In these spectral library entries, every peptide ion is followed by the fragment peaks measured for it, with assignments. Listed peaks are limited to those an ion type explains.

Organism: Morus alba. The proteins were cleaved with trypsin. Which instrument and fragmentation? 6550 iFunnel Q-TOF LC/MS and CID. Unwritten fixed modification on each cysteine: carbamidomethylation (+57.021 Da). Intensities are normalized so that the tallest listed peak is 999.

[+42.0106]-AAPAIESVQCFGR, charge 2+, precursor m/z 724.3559
72.081 ... 93 V immonium
157.097 ... 73 a2
175.121 ... 96 y1
353.177 ... 366 b4
466.273 ... 284 b5
539.234 ... 122 y4
548.264 ... 172 y9++
595.312 ... 98 b6
623.306 ... 122 y11-H2O++
632.311 ... 999 y11++
664.323 ... 160 b7-H2O
667.296 ... 381 y5
667.818 ... 283 y12++
715.340 ... 165 p-H2O++
763.398 ... 271 b8-H2O
766.365 ... 85 y6
853.410 ... 224 y7
982.439 ... 665 y8
1095.508 ... 84 y9
1263.628 ... 152 y11
Confidence: 99%

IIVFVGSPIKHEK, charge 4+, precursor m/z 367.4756
70.064 ... 65 P immonium
72.080 ... 999 V immonium
86.095 ... 189 L/I immonium
120.082 ... 67 F immonium
129.103 ... 114 y1-H2O
130.087 ... 169 y1-NH3
147.112 ... 29 y1
199.180 ... 120 a2
213.159 ... 93 internal IV
227.174 ... 386 b2
251.152 ... 66 y6+++
262.154 ... 53 y4-H2O++
276.159 ... 161 y2
326.240 ... 168 b3
332.193 ... 71 y9+++
362.965 ... 95 p-H2O++++
376.227 ... 500 y6++
411.236 ... 81 y7-NH3++
413.213 ... 77 y3
439.248 ... 232 y8-H2O++
448.252 ... 289 y8++
448.751 ... 330 y8++ iso1
473.313 ... 78 b4
489.281 ... 40 y9-NH3++
497.786 ... 111 y9++
541.300 ... 45 y4
562.313 ... 245 y10-H2O++
571.323 ... 38 y10++
572.379 ... 37 b5
733.424 ... 32 y6-H2O
751.445 ... 69 y6
895.490 ... 44 y8
Confidence: 99%

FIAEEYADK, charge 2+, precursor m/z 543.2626
86.095 ... 199 L/I immonium
120.080 ... 372 F immonium
147.113 ... 39 y1
233.164 ... 999 a2
261.160 ... 259 b2
332.195 ... 52 b3
333.177 ... 49 y3
413.190 ... 82 y7++
496.241 ... 38 y4
534.747 ... 21 p-NH3++
590.275 ... 53 b5
607.267 ... 13 y5-H2O
625.284 ... 85 y5
754.323 ... 82 y6
808.350 ... 44 y7-NH3
825.365 ... 709 y7
938.442 ... 51 y8
Confidence: 99%